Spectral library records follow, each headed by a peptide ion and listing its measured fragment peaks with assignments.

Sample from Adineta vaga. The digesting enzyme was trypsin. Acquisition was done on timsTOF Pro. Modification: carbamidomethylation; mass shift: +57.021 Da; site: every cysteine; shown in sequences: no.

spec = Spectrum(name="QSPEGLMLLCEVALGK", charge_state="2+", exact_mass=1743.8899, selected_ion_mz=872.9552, moz=[284.122, 317.217, 369.211, 388.257, 389.145, 397.209, 416.260, 425.165, 440.161, 455.239, 481.212, 482.188, 484.250, 487.322, 499.217, 508.315, 509.221, 528.253, 531.167, 546.243, 549.267, 567.280, 577.265, 584.307, 594.274, 601.366, 604.222, 612.305, 613.335, 618.279, 633.273, 641.336, 644.342, 646.311, 664.346, 667.343, 680.233, 686.353, 701.324, 711.454, 726.317, 728.370, 730.414, 733.339, 742.340, 743.385, 754.421, 756.407, 776.399, 779.378, 808.366, 810.521, 811.407, 812.398, 822.416, 829.386, 839.391, 855.432, 877.475, 889.482, 915.453, 930.465, 951.486, 968.487, 969.502, 969.522, 1002.566, 1032.555, 1058.542, 1063.550, 1133.607, 1143.533, 1157.579, 1194.599, 1258.588, 1340.610, 1349.683, 1355.628, 1529.807, 1547.680, 1616.834, 1617.782, 1627.796, 1631.770, 1701.750, 1715.872, 1725.782, 1726.888, 1727.761, 1743.741, 1743.774, 1743.898, 1744.824, 2063.068, 2204.179, 2218.054, 2601.141, 2618.248, 3335.545, 5000.000], I=[21, 44, 56, 117, 25, 36, 24, 52, 21, 22, 22, 91, 34, 48, 24, 27, 22, 39, 40, 24, 23, 51, 26, 37, 253, 26, 24, 71, 30, 29, 21, 34, 25, 24, 60, 32, 30, 34, 45, 192, 117, 31, 44, 24, 143, 23, 42, 33, 221, 43, 37, 31, 35, 21, 21, 22, 140, 94, 124, 243, 36, 27, 87, 23, 24, 25, 216, 28, 34, 61, 260, 22, 22, 48, 25, 30, 23, 22, 999, 21, 81, 31, 38, 42, 22, 26, 51, 635, 30, 66, 136, 745, 103, 25, 22, 22, 22, 82, 37, 330], ann=["internal-PEG", "y3", "", "y4", "", "internal-PEGL", "", "b4-NH3", "", "", "b5-H2O", "b5-NH3", "", "y5", "b5", "", "", "", "", "", "", "", "", "a6", "", "", "", "b6", "", "", "", "internal-PEGLML", "", "", "", "", "", "", "", "", "b7-NH3", "", "", "", "", "", "", "y14-H2O++", "y7", "", "", "", "", "", "", "", "b8-NH3", "", "", "y8", "", "", "b9-H2O", "", "b9", "", "y9", "", "", "", "y10", "", "", "", "b11", "b12-NH3", "", "", "y14", "", "y15", "", "", "", "", "", "", "", "", "", "", "", "", "", "", "", "", "", "", ""])
ID confidence: firm, 99%

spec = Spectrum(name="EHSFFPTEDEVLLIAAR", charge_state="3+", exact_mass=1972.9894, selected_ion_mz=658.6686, moz=[213.156, 267.104, 298.211, 310.142, 317.194, 324.189, 345.212, 354.140, 414.215, 430.262, 430.278, 442.217, 443.179, 453.232, 468.170, 472.205, 479.217, 483.200, 483.214, 490.772, 501.209, 501.283, 519.203, 543.362, 544.230, 554.209, 571.807, 572.224, 583.321, 590.261, 592.245, 600.827, 601.244, 601.750, 602.271, 604.314, 620.282, 620.324, 627.346, 629.842, 630.266, 633.387, 643.298, 646.356, 647.040, 647.336, 648.252, 648.278, 654.877, 656.447, 663.863, 685.399, 698.883, 719.291, 746.333, 750.856, 755.513, 761.361, 762.375, 764.375, 768.413, 776.414, 786.903, 795.423, 818.378, 820.426, 828.362, 830.429, 846.377, 861.476, 876.894, 884.559, 888.964, 892.429, 934.483, 974.418, 975.457, 976.575, 982.566, 999.587, 1054.424, 1072.435, 1090.448, 1128.621, 1192.501, 1201.476, 1202.481, 1207.690, 1219.492, 1318.566, 1389.772, 1397.771, 1431.654, 1506.807, 1632.900, 1654.832, 1731.974, 1955.089, 2927.458, 3923.032], I=[26, 37, 22, 40, 110, 34, 36, 55, 26, 28, 372, 25, 194, 28, 29, 38, 31, 120, 23, 26, 79, 25, 24, 999, 31, 44, 27, 111, 23, 24, 38, 23, 30, 30, 45, 22, 169, 41, 36, 25, 150, 31, 23, 42, 31, 26, 23, 533, 39, 869, 41, 29, 39, 31, 28, 23, 297, 55, 37, 26, 32, 23, 26, 47, 43, 65, 83, 30, 101, 25, 29, 90, 28, 50, 27, 44, 24, 39, 27, 116, 62, 114, 216, 49, 26, 24, 34, 46, 462, 285, 40, 54, 34, 72, 135, 29, 145, 101, 25, 24], ann=["", "", "internal-LIA", "", "y3", "", "", "b3", "", "", "y4", "", "internal-PTED", "", "", "", "", "b4-H2O", "", "", "b4", "", "", "y5", "", "", "", "internal-PTEDE", "", "", "", "", "b10-H2O++", "b10-H2O++ isotope", "", "", "a5", "", "", "", "b5-H2O", "", "", "", "", "", "", "b5", "", "y6", "y12++", "", "", "", "", "", "y7", "", "", "", "", "", "", "", "a7", "", "b7-H2O", "", "b7", "", "", "y8", "", "", "", "", "", "", "y9-NH3", "y9", "", "b9-H2O", "b9", "y10", "", "b10-H2O", "b10-H2O isotope", "", "b10", "b11", "", "", "b12", "", "", "", "", "", "", ""])
ID confidence: firm, 99%

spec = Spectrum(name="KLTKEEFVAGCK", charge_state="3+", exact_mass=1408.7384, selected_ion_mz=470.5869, moz=[236.067, 253.094, 289.098, 300.690, 307.144, 332.194, 337.158, 350.681, 360.178, 361.120, 373.186, 381.218, 382.623, 384.652, 388.167, 394.191, 396.081, 404.632, 406.163, 416.217, 431.657, 435.186, 435.203, 437.195, 440.173, 441.752, 443.264, 444.262, 447.209, 447.760, 450.261, 451.768, 460.243, 462.619, 464.912, 465.590, 465.762, 466.279, 476.215, 497.280, 499.179, 509.801, 525.752, 529.761, 534.275, 534.721, 534.766, 572.789, 577.767, 582.360, 586.301, 598.352, 600.372, 601.330, 606.284, 607.313, 609.317, 611.282, 619.357, 624.381, 632.824, 635.300, 637.816, 676.320, 679.310, 681.340, 689.384, 701.424, 705.317, 711.392, 720.385, 729.419, 734.367, 736.351, 748.375, 749.391, 784.281, 792.371, 810.379, 810.435, 827.273, 831.431, 848.502, 859.448, 876.486, 885.405, 922.432, 939.433, 939.453, 941.461, 942.436, 1150.571, 1168.551, 1281.643, 1291.618, 1409.746, 1884.044, 2354.603, 3995.688, 4358.881], I=[74, 155, 119, 126, 437, 66, 58, 62, 195, 71, 63, 53, 68, 78, 97, 65, 56, 61, 120, 86, 70, 96, 999, 125, 89, 61, 67, 101, 56, 101, 53, 55, 58, 54, 65, 154, 54, 63, 57, 54, 54, 56, 97, 68, 851, 74, 56, 76, 63, 149, 87, 60, 87, 68, 107, 106, 58, 54, 207, 55, 58, 156, 63, 65, 84, 458, 195, 73, 60, 92, 388, 345, 75, 82, 62, 70, 58, 137, 294, 118, 97, 63, 55, 62, 179, 65, 94, 570, 84, 180, 152, 242, 216, 188, 122, 298, 176, 167, 329, 329], ann=["", "", "internal-AGC", "b5++", "y2", "", "", "", "", "", "", "", "", "", "internal-VAGC", "", "", "", "internal-EEF", "", "", "", "y4", "", "", "", "", "", "", "", "", "", "", "", "parent-NH3+++", "", "", "", "", "", "", "", "y9-NH3++", "", "y5", "", "", "", "", "b5-H2O", "", "", "b5", "", "", "", "", "", "", "", "y11-NH3++", "", "", "", "", "y6", "", "a6", "", "b6-H2O", "", "b6", "", "", "", "", "", "y7-H2O", "y7", "", "", "", "", "b7-NH3", "b7", "", "", "y8", "", "", "", "y10-H2O", "y10", "y11", "", "parent", "", "", "", ""])
ID confidence: firm, 99%

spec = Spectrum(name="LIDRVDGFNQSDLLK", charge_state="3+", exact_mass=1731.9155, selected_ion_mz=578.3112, moz=[260.196, 316.150, 344.689, 359.731, 362.702, 373.281, 375.292, 383.688, 391.706, 392.363, 400.706, 403.238, 410.131, 426.232, 451.197, 452.136, 456.292, 486.231, 488.312, 493.210, 498.305, 501.318, 521.205, 527.333, 535.283, 541.226, 559.227, 560.279, 560.714, 566.962, 569.380, 570.800, 572.287, 572.610, 572.637, 575.341, 576.330, 580.617, 599.318, 614.404, 622.238, 624.290, 631.771, 637.316, 643.358, 649.284, 656.344, 662.321, 663.815, 668.366, 671.321, 676.860, 685.389, 686.373, 690.327, 696.368, 703.402, 706.360, 712.401, 713.392, 733.385, 737.867, 738.887, 741.426, 744.874, 745.374, 755.889, 769.421, 775.406, 776.419, 782.404, 784.394, 793.418, 799.428, 800.371, 800.421, 804.352, 806.439, 810.951, 811.388, 811.530, 817.444, 828.411, 888.496, 890.504, 898.472, 916.490, 916.523, 917.456, 933.519, 1030.535, 1134.467, 1136.481, 1359.634, 1435.667, 1471.711, 1506.760, 1584.782, 1601.824, 1619.843], I=[48, 70, 33, 33, 30, 106, 29, 31, 36, 35, 32, 45, 56, 40, 27, 28, 53, 81, 131, 36, 78, 39, 82, 37, 28, 41, 29, 50, 36, 30, 81, 30, 31, 35, 30, 334, 28, 34, 111, 57, 27, 52, 27, 40, 41, 50, 93, 164, 48, 41, 89, 29, 30, 93, 31, 96, 330, 67, 209, 54, 60, 34, 30, 31, 28, 365, 82, 739, 40, 42, 33, 61, 31, 35, 39, 49, 76, 29, 50, 33, 33, 348, 250, 325, 48, 74, 493, 28, 37, 70, 165, 51, 33, 108, 60, 99, 999, 120, 708, 697], ann=["y2", "internal-SDL", "", "", "", "y3", "", "", "", "", "", "", "", "", "", "", "", "internal-DRVD", "y4", "", "b4", "", "", "", "", "", "", "", "", "", "", "b10-H2O++", "", "", "parent-NH3+++", "y5", "", "", "", "", "", "", "", "", "", "", "", "", "", "", "", "", "y6-H2O", "y6-NH3", "", "y12++", "y6", "", "b6", "", "", "", "", "a7", "y13-H2O++", "y13-NH3++", "", "b7", "", "", "", "", "", "y7-H2O", "", "y7-NH3", "", "", "", "", "", "y7", "", "a8", "", "b8-H2O", "b8", "", "", "", "b9", "", "", "", "", "", "y13", "", "y14-H2O", "y14"])
ID confidence: firm, 99%

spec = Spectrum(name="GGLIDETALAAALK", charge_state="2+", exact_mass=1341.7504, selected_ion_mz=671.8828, moz=[228.134, 229.157, 311.176, 313.226, 331.237, 341.223, 342.206, 342.215, 344.200, 357.179, 358.165, 369.214, 385.216, 394.176, 398.183, 402.271, 414.185, 417.166, 432.741, 438.263, 445.216, 452.235, 456.250, 460.169, 460.237, 463.774, 468.245, 471.323, 472.194, 472.209, 473.311, 499.286, 510.259, 512.235, 514.754, 522.261, 530.247, 539.289, 542.271, 545.304, 555.312, 557.298, 558.319, 558.824, 559.248, 573.259, 578.225, 583.267, 584.313, 586.393, 601.284, 615.363, 622.325, 623.337, 626.274, 643.337, 644.301, 644.323, 649.355, 657.430, 662.315, 673.850, 675.424, 687.380, 698.363, 708.375, 714.494, 715.366, 720.376, 725.350, 743.360, 746.833, 758.380, 758.448, 758.479, 759.508, 768.394, 771.418, 785.413, 811.414, 856.436, 861.519, 887.494, 887.523, 899.456, 914.429, 944.448, 984.543, 1002.546, 1003.515, 1029.462, 1032.542, 1063.561, 1115.630, 1232.629, 1324.753, 1342.709, 1457.757, 1515.901, 5000.000], I=[38, 18, 23, 42, 66, 47, 39, 23, 15, 62, 18, 16, 16, 15, 26, 104, 19, 20, 26, 18, 23, 15, 29, 22, 15, 19, 19, 16, 18, 34, 108, 16, 26, 62, 16, 21, 86, 31, 15, 17, 15, 58, 22, 49, 15, 16, 20, 43, 16, 189, 51, 21, 16, 17, 16, 24, 22, 27, 16, 187, 18, 60, 32, 15, 15, 16, 20, 16, 27, 65, 94, 19, 34, 40, 393, 18, 19, 34, 36, 20, 33, 40, 51, 286, 16, 21, 36, 72, 999, 29, 34, 15, 26, 189, 23, 31, 145, 28, 67, 152], ann=["b3", "", "", "y3-H2O", "y3", "b4", "", "", "", "", "", "", "", "", "", "y4", "", "", "", "", "", "", "b5", "", "", "", "", "", "", "", "y5", "", "", "", "", "", "", "", "", "", "", "", "y11++", "", "", "", "", "", "", "y6", "", "", "", "", "", "", "", "", "", "y7", "", "", "", "", "", "", "", "", "", "", "", "", "", "", "y8", "", "", "", "", "", "", "", "", "y9", "", "", "", "y10-H2O", "y10", "", "", "", "", "y11", "", "", "", "", "", ""])
ID confidence: firm, 99%